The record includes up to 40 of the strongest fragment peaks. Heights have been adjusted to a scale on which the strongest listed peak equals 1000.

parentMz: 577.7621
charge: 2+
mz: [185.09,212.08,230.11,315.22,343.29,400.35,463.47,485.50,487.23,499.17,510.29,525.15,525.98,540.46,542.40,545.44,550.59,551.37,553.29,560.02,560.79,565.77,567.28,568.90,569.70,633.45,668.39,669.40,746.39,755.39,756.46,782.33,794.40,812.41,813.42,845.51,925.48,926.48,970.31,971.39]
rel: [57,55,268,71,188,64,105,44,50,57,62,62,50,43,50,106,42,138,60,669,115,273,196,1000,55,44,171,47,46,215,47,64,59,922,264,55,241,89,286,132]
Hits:
1. DNLGSTGTMMK	99%
Modifications: none
Formula: C45H79N13O18S2
Calculated monoisotopic mass: 1153.5107 Da
Share of listed intensity explained: 63%
Backbone bonds with an ion: 7 of 10
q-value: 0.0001
Observed mass: 1153.510 Da
Residues the ladder does not order: D1-N2, M9-K11
Matched peaks:
- 510.29: y4
- 567.28: y5
- 668.39: y6
- 755.39: y7
- 812.41: y8
- 925.48: y9
- 463.47: y9++
- 230.11: b2
- 343.29: b3
- 400.35: b4
- 487.23: b5
- 746.39: b8
- 794.40: y8-H2O
- 212.08: b2-H2O
- 315.22: a3
- 568.90: p-H2O++
- 669.40: y6 isotope
- 756.46: y7 isotope
- 813.42: y8 isotope
- 926.48: y9 isotope

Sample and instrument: Species listed for the study: Bathymodiolus thermophilus and Bathymodiolus azoricus. Cleaved with trypsin. Expect fragment mass errors of up to 0.5 m/z.